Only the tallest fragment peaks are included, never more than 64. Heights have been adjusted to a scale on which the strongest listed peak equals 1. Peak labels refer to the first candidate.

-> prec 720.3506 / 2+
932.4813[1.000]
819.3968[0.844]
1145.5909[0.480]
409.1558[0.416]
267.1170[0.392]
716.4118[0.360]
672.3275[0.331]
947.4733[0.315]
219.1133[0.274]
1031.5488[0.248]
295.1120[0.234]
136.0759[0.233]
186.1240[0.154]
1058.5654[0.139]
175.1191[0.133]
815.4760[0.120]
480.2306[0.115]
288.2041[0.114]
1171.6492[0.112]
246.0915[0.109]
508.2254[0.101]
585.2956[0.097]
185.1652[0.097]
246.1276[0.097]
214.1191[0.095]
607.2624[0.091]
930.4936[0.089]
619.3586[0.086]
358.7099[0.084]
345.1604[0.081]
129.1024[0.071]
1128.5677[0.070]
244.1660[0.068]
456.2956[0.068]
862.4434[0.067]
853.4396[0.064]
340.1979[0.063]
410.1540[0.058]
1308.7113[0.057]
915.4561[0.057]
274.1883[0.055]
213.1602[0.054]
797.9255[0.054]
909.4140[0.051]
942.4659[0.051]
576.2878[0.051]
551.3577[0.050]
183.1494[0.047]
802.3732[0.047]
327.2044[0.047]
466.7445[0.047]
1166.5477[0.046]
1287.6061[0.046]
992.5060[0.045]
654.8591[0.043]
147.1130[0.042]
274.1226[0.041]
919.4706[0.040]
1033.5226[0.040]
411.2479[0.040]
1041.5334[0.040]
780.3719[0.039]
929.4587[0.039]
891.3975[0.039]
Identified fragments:
imm(Y) 136.0759
y1 175.1191
VL-CO internal 185.1652
NV-CO internal 186.1240
VL internal 213.1602
NV internal 214.1191
MN internal 246.0915
a2 267.1170
y2 274.1883
b2 295.1120
NVL internal 327.2044
MNV internal 345.1604
b3 409.1558
y3 411.2479
y7++ 466.7445
a4 480.2306
b4 508.2254
y4 585.2956
y5 672.3275
y6-NH3 802.3732
y6 819.3968
y7-NH3 915.4561
y7 932.4813
y8 1031.5488
y9-NH3 1128.5677
y9 1145.5909
Peptide call: YMNVLFSC(+71.04)HVR (90%)
Monoisotopic mass: 1438.6850 Da
Mass error: +1.2 ppm
Bond coverage: 9 of 10
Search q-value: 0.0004
From protein: Unconventional myosin-Id (MYO1D, O94832)
Neutral mass: 1438.687 Da
Order taken from the database: Y1-M2

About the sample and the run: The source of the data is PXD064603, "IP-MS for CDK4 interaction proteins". Taxonomy: Homo sapiens. Recorded for this sample: strain: HEK-293T; material: cells; genotype: Flag empty vector; treatment: anti-Flag immunoprecipitation; time: 48 h after transfection; extract: Flag M2-agarose pull-down, SDS-PAGE. Proteins were cut into peptides with trypsin. Spectra from Orbitrap Fusion Lumos, fragmentation method HCD.